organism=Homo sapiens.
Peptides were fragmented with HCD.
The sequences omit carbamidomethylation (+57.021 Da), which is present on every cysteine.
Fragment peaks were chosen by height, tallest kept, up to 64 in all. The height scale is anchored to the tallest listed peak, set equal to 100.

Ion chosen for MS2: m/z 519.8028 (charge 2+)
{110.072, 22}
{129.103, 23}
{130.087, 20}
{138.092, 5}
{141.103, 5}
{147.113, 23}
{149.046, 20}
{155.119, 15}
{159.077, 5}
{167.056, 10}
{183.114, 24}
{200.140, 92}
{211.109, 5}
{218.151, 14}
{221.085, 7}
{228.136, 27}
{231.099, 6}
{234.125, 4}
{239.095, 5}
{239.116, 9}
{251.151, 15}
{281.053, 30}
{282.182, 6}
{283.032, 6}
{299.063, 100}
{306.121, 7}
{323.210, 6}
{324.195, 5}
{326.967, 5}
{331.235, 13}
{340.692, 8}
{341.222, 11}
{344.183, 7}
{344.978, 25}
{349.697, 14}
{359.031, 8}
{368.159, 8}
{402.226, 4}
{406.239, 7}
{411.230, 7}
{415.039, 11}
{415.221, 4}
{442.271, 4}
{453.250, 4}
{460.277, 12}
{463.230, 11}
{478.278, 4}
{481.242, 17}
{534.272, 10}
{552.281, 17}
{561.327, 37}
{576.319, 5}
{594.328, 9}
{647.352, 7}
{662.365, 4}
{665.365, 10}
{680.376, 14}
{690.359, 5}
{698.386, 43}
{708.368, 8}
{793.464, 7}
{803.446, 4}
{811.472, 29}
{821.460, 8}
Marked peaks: a2 (200.14) | y6 (698.39) | y5 (561.33) | y7 (811.47) | b2 (228.14) | y1-H2O (129.10) | y1 (147.11) | imm. H (110.07) | y1-NH3 (130.09) | int(LHTE) (481.24) | int(LH) (251.15) | y6²⁺ (349.70) | y2 (218.15) | y6-H2O (680.38) | y3 (331.24) | y4 (460.28) | b3 (341.22) | int(HT) (239.12) | y6-H2O²⁺ (340.69) | b6 (708.37) | int(HTE) (368.16) | b7 (821.46) | int(TEL) (344.18) | b7²⁺ (411.23) | y7²⁺ (406.24) | y7-H2O (793.46) | int(TE) (231.10) | b3-H2O (323.21) | b2-NH3 (211.11) | b6-H2O (690.36) | b3-NH3 (324.20) | y4-H2O (442.27) | b4 (478.28) | b7-H2O²⁺ (402.23) | b7-H2O (803.45) | int(TELA) (415.22)
Top candidate: NLLHTELAK
Est. probability: 0.99
Modified residues: none
Intensity explained: 59%
From protein: DCC-interacting protein 13-beta (APPL2, Q8NEU8)
Position in protein: 97-105
Precursor neutral mass: 1037.591 Da